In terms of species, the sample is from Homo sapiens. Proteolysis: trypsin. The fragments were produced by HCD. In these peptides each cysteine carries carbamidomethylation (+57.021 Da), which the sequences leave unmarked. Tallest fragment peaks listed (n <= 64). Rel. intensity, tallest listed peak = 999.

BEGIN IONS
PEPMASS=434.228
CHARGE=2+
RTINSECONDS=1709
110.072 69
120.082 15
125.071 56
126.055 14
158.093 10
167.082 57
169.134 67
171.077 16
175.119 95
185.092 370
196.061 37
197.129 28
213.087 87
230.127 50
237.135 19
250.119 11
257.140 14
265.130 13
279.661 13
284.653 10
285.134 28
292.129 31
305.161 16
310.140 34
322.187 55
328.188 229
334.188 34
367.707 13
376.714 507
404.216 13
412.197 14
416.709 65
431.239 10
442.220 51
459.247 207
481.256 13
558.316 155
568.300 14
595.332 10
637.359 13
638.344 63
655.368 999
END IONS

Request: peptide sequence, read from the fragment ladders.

The precursor, m/z 434.228 with charge state 2+, has neutral mass 866.441 Da.

The y-ion series, read from the C-terminus, with a start of 19.018 (water plus a proton):
y1 175.119: +156.101 = R
y2 322.187: +147.068 = F
y3 459.247: +137.060 = H
y4 558.316: +99.069 = V
y5 655.368: +97.052 = P
Delta mass, final y ion to intact peptide (MH+): 212.08 = a gap (could be D + P, in either order)

b series (read from the N-terminus; start 1.007, a proton):
b2 213.087: +212.080 = a gap (could be D + P, in either order)
b3 310.140: +97.053 = P

What the steps support is <gap 212.080>PVHFR; they leave the rest open.

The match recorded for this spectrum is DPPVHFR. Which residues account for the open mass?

The gap of 212.080 is DP, calculated 212.080.
The whole peptide comes to 866.440 Da, against 866.441 measured.

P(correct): 99%
Ions assigned: 110.072 -> Imm-H; 120.082 -> Imm-F; 158.093 -> y1-NH3; 169.134 -> PV-CO internal; 175.119 -> y1; 185.092 -> a2; 197.129 -> PV internal; 213.087 -> b2; 237.135 -> VH internal; 257.140 -> HF-CO internal; 279.661 -> y4^2; 285.134 -> HF internal; 292.129 -> b3-H2O; 305.161 -> y2-NH3; 310.140 -> b3; 322.187 -> y2; 328.188 -> y5^2; 334.188 -> PVH internal; 376.714 -> y6^2; 431.239 -> PPVH internal; 442.220 -> y3-NH3; 459.247 -> y3; 481.256 -> PVHF internal; 558.316 -> y4; 638.344 -> y5-NH3; 655.368 -> y5